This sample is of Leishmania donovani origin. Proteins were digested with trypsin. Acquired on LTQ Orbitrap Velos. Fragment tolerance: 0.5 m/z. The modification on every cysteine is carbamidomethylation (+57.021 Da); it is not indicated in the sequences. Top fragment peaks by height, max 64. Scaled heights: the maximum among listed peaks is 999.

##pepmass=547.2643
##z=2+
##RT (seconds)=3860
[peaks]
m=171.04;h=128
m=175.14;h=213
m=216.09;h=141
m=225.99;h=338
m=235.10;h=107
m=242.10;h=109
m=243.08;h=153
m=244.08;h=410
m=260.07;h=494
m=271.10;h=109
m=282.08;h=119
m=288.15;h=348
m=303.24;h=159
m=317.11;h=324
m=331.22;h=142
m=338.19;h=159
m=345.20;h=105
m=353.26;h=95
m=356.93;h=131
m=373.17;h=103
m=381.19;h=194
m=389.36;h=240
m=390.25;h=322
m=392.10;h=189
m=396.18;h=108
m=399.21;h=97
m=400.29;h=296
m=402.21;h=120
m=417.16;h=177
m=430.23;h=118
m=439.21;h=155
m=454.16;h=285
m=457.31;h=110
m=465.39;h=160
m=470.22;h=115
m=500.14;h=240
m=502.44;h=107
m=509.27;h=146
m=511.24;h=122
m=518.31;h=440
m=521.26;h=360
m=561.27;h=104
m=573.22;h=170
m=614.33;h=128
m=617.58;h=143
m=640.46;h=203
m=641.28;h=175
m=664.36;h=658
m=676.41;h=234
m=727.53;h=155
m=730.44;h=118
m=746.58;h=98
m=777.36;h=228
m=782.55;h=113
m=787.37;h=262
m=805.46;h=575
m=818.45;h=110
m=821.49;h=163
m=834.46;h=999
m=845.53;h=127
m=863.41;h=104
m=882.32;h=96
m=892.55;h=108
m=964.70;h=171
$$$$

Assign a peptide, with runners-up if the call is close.
VCGLE(me)MSQR
Estimated confidence: probable
Next best: none

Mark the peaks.
175.14 = y1 | 242.10 = b2-H2O | 260.07 = b2 | 303.24 = y2 | 317.11 = b3 | 373.17 = y3-NH3 | 389.36 = y6(2+) | 390.25 = y3 | 430.23 = b4 | 521.26 = y4 | 573.22 = b5 | 664.36 = y5 | 777.36 = y6 | 834.46 = y7

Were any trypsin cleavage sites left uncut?
None were missed.

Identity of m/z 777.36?
The ion y6 gives the peak at m/z 777.36; it corresponds to the last 6 residues (LEMSQR), charge 1+.

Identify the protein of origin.
Paraflagellar rod family protein (CGC20_25160, A0A3Q8IEH2), residues 84 to 92; it is shared, with other genes numbering 4.